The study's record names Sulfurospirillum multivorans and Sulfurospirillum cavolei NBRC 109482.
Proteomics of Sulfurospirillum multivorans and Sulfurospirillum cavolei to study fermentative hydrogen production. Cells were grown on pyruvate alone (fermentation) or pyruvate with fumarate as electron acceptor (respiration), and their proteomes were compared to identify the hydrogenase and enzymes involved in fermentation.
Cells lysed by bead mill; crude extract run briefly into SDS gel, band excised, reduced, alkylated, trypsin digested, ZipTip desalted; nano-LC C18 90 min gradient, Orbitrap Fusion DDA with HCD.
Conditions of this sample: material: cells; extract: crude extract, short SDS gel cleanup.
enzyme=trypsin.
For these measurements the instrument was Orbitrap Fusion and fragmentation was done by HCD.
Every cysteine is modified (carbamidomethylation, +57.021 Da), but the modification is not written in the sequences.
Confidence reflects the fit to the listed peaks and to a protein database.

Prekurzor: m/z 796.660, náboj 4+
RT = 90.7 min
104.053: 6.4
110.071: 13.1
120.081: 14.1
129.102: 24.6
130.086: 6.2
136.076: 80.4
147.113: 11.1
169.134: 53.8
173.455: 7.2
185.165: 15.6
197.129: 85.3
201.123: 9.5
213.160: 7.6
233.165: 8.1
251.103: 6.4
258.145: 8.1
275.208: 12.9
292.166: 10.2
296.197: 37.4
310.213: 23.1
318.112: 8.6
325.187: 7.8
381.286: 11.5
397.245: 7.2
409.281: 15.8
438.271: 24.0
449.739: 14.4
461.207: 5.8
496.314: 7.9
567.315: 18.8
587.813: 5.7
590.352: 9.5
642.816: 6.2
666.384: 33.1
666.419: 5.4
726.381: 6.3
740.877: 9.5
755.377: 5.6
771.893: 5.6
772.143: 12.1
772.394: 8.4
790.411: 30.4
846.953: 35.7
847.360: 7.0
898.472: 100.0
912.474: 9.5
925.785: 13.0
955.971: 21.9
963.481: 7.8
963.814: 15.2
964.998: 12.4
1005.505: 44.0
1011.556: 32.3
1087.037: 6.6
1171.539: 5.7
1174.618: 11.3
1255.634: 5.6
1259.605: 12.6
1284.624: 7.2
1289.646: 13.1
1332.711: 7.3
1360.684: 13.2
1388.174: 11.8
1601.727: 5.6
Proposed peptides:
  VPVISGLSDSYHPVQLMADYLTMVEYKK, probability 0.98
PTMs: none; Calculated monoisotopic mass: 3182.6032 Da; Share of listed intensity explained: 88%; Bond coverage: 20 of 27; Residues whose order the peaks leave open: G6-L7, S8-H12, P13-V14, T22-M23
Peaks accounted for: {"104.053": "immonium M", "110.071": "immonium H", "129.102": "y1-H2O", "130.086": "y1-NH3", "136.076": "immonium Y", "147.113": "y1", "169.134": "a2", "185.165": "internal-VI-CO", "197.129": "b2", "201.123": "internal-IS", "213.160": "internal-VI", "251.103": "internal-SY", "258.145": "internal-ISG", "275.208": "y2", "292.166": "internal-YK", "296.197": "b3", "310.213": "internal-PVI", "318.112": "internal-MAD", "325.187": "internal-PVQ", "381.286": "a4", "397.245": "internal-PVIS", "409.281": "b4", "438.271": "y3", "449.739": "y7²⁺", "461.207": "internal-TMVE", "496.314": "b5", "567.315": "y4", "587.813": "y9²⁺", "666.384": "y5", "666.419": "b7", "726.381": "b14²⁺", "771.893": "y27⁴⁺", "772.143": "y27⁴⁺ isotope", "772.394": "y27⁴⁺ 2nd isotope", "790.411": "b15²⁺", "846.953": "b16²⁺", "898.472": "y7", "912.474": "b17²⁺", "925.785": "y24³⁺", "963.481": "y25³⁺", "963.814": "y25³⁺ isotope", "964.998": "y16²⁺", "1005.505": "b19²⁺", "1011.556": "y8", "1087.037": "b20²⁺", "1174.618": "y9", "1255.634": "b12", "1289.646": "y10", "1360.684": "y11", "1388.174": "y24²⁺"}